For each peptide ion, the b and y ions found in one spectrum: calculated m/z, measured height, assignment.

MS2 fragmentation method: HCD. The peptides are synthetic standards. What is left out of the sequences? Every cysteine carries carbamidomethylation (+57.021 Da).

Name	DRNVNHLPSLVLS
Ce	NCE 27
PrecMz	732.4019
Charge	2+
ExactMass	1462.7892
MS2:
* mz[219.134]=40 y(2)
* mz[368.678]=40 b(6)++
* mz[425.220]=110 b(7)++
* mz[473.746]=30 b(8)++
* mz[517.262]=160 b(9)++
* mz[573.804]=490 b(10)++
* mz[599.290]=30 b(5)
* mz[615.371]=220 y(6)
* mz[623.339]=999 b(11)++
* mz[674.888]=30 y(12)++
* mz[679.881]=440 b(12)++
* mz[728.455]=40 y(7)
* mz[736.349]=90 b(6)
* mz[849.433]=490 b(7)
* mz[1146.601]=20 b(10)
* mz[1245.670]=30 b(11)
//

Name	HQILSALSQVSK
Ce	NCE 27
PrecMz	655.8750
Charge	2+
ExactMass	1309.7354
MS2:
* mz[147.113]=100 y(1)
* mz[234.145]=310 y(2)
* mz[266.125]=999 b(2)
* mz[333.213]=110 y(3)
* mz[379.209]=360 b(3)
* mz[382.227]=70 b(7)++
* mz[425.743]=50 b(8)++
* mz[461.272]=50 y(4)
* mz[466.774]=10 y(9)++
* mz[489.772]=20 b(9)++
* mz[492.293]=190 b(4)
* mz[539.306]=40 b(10)++
* mz[548.304]=190 y(5)
* mz[579.325]=50 b(5)
* mz[582.822]=30 b(11)++
* mz[587.346]=110 y(11)++
* mz[650.362]=110 b(6)
* mz[661.388]=140 y(6)
* mz[732.425]=140 y(7)
* mz[763.446]=130 b(7)
* mz[819.457]=370 y(8)
* mz[850.478]=60 b(8)
* mz[932.541]=549 y(9)
* mz[978.537]=110 b(9)
* mz[1045.625]=989 y(10)
* mz[1077.605]=120 b(10)
* mz[1164.637]=30 b(11)
* mz[1173.684]=310 y(11)
//

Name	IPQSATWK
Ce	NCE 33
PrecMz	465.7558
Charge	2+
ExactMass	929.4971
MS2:
* mz[147.113]=250 y(1)
* mz[211.144]=50 b(2)
* mz[333.192]=140 y(2)
* mz[339.203]=10 b(3)
* mz[409.214]=999 y(7)++
* mz[434.240]=80 y(3)
* mz[505.277]=50 y(4)
* mz[592.309]=420 y(5)
* mz[720.367]=290 y(6)
* mz[817.420]=320 y(7)
//

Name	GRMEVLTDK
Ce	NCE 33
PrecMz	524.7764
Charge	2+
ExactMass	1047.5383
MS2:
* mz[147.113]=982 y(1)
* mz[214.130]=69 b(2)
* mz[262.140]=620 y(2)
* mz[287.144]=34 b(5)++
* mz[345.170]=86 b(3)
* mz[363.187]=431 y(3)
* mz[394.210]=86 b(7)++
* mz[474.213]=344 b(4)
* mz[476.271]=103 y(4)
* mz[573.281]=758 b(5)
* mz[575.340]=69 y(5)
* mz[686.365]=896 b(6)
* mz[787.413]=413 b(7)
* mz[835.423]=86 y(7)
* mz[902.440]=999 b(8)
//

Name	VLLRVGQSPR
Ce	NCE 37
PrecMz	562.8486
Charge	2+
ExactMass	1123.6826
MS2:
* mz[175.119]=452 y(1)
* mz[213.160]=833 b(2)
* mz[272.172]=309 y(2)
* mz[326.244]=59 b(3)
* mz[359.204]=107 y(3)
* mz[400.230]=119 y(7)++
* mz[456.772]=166 y(8)++
* mz[482.345]=321 b(4)
* mz[487.262]=83 y(4)
* mz[513.314]=119 y(9)++
* mz[544.284]=785 y(5)
* mz[581.413]=59 b(5)
* mz[638.435]=83 b(6)
* mz[643.352]=999 y(6)
* mz[766.493]=333 b(7)
* mz[853.525]=630 b(8)
* mz[950.578]=71 b(9)
//

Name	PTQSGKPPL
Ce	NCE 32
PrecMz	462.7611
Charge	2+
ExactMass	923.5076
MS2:
* mz[199.108]=150 b(2)
* mz[229.155]=220 y(2)
* mz[326.207]=999 y(3)
* mz[327.166]=40 b(3)
* mz[348.687]=40 b(7)++
* mz[363.711]=10 y(7)++
* mz[397.214]=30 b(8)++
* mz[414.198]=20 b(4)
* mz[454.302]=10 y(4)
* mz[511.324]=60 y(5)
* mz[598.356]=150 y(6)
* mz[599.315]=80 b(6)
* mz[696.367]=30 b(7)
* mz[726.414]=80 y(7)
* mz[827.462]=110 y(8)
//

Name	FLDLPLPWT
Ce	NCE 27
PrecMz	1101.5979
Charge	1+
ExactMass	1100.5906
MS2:
* mz[261.160]=40 b(2)
* mz[306.145]=50 y(2)
* mz[376.187]=390 b(3)
* mz[403.198]=999 y(3)
* mz[489.271]=180 b(4)
* mz[516.282]=40 y(4)
* mz[586.324]=509 b(5)
* mz[613.334]=430 y(5)
* mz[699.408]=240 b(6)
* mz[726.419]=50 y(6)
* mz[796.460]=20 b(7)
* mz[954.529]=40 y(8)
* mz[982.540]=80 b(8)
//